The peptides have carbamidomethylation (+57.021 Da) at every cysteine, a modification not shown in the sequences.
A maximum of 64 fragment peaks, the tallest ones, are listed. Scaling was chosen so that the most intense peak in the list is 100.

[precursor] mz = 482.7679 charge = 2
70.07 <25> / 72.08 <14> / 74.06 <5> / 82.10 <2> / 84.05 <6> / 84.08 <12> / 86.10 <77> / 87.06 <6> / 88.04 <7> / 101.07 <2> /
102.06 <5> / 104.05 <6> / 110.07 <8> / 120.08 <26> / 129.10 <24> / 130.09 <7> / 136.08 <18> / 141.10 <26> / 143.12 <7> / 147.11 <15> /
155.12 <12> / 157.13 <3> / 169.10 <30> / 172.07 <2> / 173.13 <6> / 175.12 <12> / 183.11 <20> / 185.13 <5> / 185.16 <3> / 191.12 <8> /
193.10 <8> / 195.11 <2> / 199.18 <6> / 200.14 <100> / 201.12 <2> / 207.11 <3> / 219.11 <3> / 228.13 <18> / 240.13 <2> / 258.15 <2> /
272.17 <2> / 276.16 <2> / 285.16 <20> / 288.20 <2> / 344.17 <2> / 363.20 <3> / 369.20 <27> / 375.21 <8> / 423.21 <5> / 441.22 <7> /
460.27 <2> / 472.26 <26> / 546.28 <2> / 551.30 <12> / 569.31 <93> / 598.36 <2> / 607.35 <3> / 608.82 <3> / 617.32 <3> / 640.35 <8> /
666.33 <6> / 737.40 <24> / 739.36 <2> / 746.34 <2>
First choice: NLPAPPPMK (very strong, 99%)
Molecular formula: C44H73N11O11S; Backbone bonds with an ion: 6 of 8; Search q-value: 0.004; Species: Frankia alni; Order not shown by the fragments: N1-L2, P7-M8
Peak assignments:
70.07 <25> <immonium P> / 72.08 <14> <?> / 74.06 <5> <?> / 82.10 <2> <?> / 84.05 <6> <?> / 84.08 <12> <immonium K-17> / 86.10 <77> <immonium L/I> / 87.06 <6> <a1> / 88.04 <7> <?> / 101.07 <2> <?> /
102.06 <5> <?> / 104.05 <6> <immonium M> / 110.07 <8> <?> / 120.08 <26> <?> / 129.10 <24> <y1-18> / 130.09 <7> <y1-17> / 136.08 <18> <?> / 141.10 <26> <int PA-28> / 143.12 <7> <?> / 147.11 <15> <y1> /
155.12 <12> <?> / 157.13 <3> <?> / 169.10 <30> <int PA> / 172.07 <2> <?> / 173.13 <6> <?> / 175.12 <12> <?> / 183.11 <20> <?> / 185.13 <5> <?> / 185.16 <3> <?> / 191.12 <8> <?> /
193.10 <8> <?> / 195.11 <2> <int PP> / 199.18 <6> <?> / 200.14 <100> <a2> / 201.12 <2> <?> / 207.11 <3> <?> / 219.11 <3> <?> / 228.13 <18> <b2> / 240.13 <2> <?> / 258.15 <2> <?> /
272.17 <2> <?> / 276.16 <2> <?> / 285.16 <20> <y5^2> / 288.20 <2> <?> / 344.17 <2> <?> / 363.20 <3> <int PAPP> / 369.20 <27> <y7^2> / 375.21 <8> <y3> / 423.21 <5> <int PPPM> / 441.22 <7> <?> /
460.27 <2> <?> / 472.26 <26> <y4> / 546.28 <2> <?> / 551.30 <12> <?> / 569.31 <93> <y5> / 598.36 <2> <?> / 607.35 <3> <?> / 608.82 <3> <?> / 617.32 <3> <?> / 640.35 <8> <y6> /
666.33 <6> <?> / 737.40 <24> <y7> / 739.36 <2> <?> / 746.34 <2> <?>

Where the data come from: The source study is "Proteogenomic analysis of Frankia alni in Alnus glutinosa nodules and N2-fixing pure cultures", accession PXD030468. The sample was taken from Frankia alni. Proteogenomic comparison of the nitrogen-fixing actinobacterium Frankia alni in symbiosis (Alnus glutinosa root nodules, 21 days after inoculation) with nitrogen-replete pure cultures grown on propionate and ammonium. Proteins were quantified by spectral counting to find those more or less abundant in nodules. Recorded for this sample: strain: ACN14a. Digestion of the proteins employed trypsin. The instrument used was Q Exactive HF.